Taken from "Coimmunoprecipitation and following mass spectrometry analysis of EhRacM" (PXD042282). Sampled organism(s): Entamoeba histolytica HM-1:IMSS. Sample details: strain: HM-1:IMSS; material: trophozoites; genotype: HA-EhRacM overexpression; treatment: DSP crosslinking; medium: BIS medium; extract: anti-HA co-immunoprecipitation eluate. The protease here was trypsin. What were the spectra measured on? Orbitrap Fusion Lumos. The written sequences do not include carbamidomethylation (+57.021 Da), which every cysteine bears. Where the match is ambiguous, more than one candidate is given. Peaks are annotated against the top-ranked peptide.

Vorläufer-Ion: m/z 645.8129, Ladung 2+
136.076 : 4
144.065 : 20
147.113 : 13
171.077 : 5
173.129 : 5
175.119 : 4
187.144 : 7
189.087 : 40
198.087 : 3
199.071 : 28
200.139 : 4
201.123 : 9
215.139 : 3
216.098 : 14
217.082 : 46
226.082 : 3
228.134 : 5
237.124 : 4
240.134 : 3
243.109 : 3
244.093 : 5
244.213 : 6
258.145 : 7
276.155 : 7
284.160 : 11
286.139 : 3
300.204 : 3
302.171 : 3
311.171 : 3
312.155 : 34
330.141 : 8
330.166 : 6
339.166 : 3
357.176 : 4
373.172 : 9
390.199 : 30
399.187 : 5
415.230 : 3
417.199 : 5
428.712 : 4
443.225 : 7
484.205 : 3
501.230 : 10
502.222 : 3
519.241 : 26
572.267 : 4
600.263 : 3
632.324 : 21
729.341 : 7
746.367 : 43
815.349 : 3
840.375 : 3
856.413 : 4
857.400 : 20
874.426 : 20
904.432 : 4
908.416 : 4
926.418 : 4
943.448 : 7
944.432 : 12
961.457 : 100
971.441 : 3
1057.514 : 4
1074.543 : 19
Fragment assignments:
- 147.113: y1 +K
- 276.155: y2 +E
- 390.199: y3 +N
- 519.241: y4 +E
- 632.324: y5 +L
- 746.367: y6 +N
- 874.426: y7 +Q
- 961.457: y8 +S
- 1074.543: y9 +L
- 217.082: b2 +DT
- 330.166: b3 +L
- 417.199: b4 +S
- 258.145: y2-H2O
- 373.172: y3-NH3
- 501.230: y4-H2O
- 729.341: y6-NH3
- 856.413: y7-H2O
- 857.400: y7-NH3
- 428.712: y7-H2O++
- 943.448: y8-H2O
- 944.432: y8-NH3
- 1057.514: y9-NH3
- 199.071: b2-H2O
- 312.155: b3-H2O
- 399.187: b4-H2O
- 189.087: a2
- 302.171: a3
- 173.129: internal LS-CO
- 187.144: internal TL-CO
- 198.087: internal SQ-H2O
- 200.139: internal NL-CO
- 201.123: internal LS
- 215.139: internal TL
- 216.098: internal SQ
- 226.082: internal EN-H2O
- 228.134: internal NL
- 243.109: internal QN
- 244.093: internal EN
- 330.141: internal SQN
- 339.166: internal NLE-H2O
- 357.176: internal NLE
- 443.225: internal LSQN
Best candidate: DTLSQNLENEK (99%)
Modified residues: none
Theoretical neutral mass: 1289.6099 Da
Intensity explained: 86%
Bond coverage: 9 of 10
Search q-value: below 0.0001
Source protein: Myosin heavy chain (EHI_110180, C4LU72)
Observed mass: 1289.611 Da
Residues the ladder does not order: D1-T2